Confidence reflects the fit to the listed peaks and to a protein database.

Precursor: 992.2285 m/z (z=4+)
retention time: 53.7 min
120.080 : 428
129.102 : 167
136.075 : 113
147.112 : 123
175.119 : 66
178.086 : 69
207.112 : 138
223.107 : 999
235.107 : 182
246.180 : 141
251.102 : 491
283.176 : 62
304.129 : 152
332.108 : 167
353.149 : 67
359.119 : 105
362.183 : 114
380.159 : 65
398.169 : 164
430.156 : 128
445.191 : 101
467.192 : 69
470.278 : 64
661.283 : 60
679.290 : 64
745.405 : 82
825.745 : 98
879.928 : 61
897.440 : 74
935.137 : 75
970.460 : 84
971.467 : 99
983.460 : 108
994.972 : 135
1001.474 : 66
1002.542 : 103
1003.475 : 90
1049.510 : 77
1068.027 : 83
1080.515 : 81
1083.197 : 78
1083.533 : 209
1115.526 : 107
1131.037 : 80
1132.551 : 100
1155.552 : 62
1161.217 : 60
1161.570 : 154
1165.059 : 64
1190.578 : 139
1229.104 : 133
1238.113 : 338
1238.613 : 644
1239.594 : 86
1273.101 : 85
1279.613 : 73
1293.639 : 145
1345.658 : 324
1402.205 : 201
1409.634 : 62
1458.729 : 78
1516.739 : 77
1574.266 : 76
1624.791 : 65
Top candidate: SYFSSFTDDIISQPMLKGEKSDEDKDKEGEALEVK [probable, 90%]
Mods: none
Chemical formula: C172H269N41O64S
Theoretical neutral mass: 3964.8776 Da
Error: +1.8 ppm
Backbone bonds with an ion: 14 of 34
Protein: Mitochondrial import receptor subunit TOM70 (TOMM70, O94826)
Residues: 259-293
Protein's organism: Homo sapiens
Measured neutral mass: 3964.885 Da
Order not fixed by the main ion series: S4-F6, S12-Q13, P14-K17, G18-D26, K27-E28, G29-E33
Explained peaks: 120.08 Imm-F, 129.10 y1-H2O, 136.08 Imm-Y, 147.11 y1, 207.11 internal FS-CO, 223.11 a2, 235.11 internal FS, 246.18 y2, 251.10 b2, 332.11 internal TDD, 380.16 b3-H2O, 398.17 b3, 445.19 internal TDDI, 467.19 b4-H2O, 470.28 internal PMLK, 745.41 y7, 825.75 y22^3, 897.44 y24^3, 935.14 y25^3, 970.46 y34^4, 994.97 y18-NH3^2, 1002.54 y9, 1003.48 y18^2, 1049.51 y28^3, 1083.20 y29^3, 1083.53 y29^3 iso1, 1229.10 y22-H2O^2, 1238.11 y22^2, 1238.61 y22^2 iso1, 1345.66 y24^2, 1402.21 y25^2, 1458.73 y26^2

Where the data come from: The sample originates from Homo sapiens. Sample conditions: clinical group: histologically normal; time: fetal; material: testis; extract: basic reversed-phase peptide fractionation; method: basic reversed-phase fractionation, LTQ Orbitrap Elite; fraction: 10. The protease here was trypsin. Frag. method: HCD.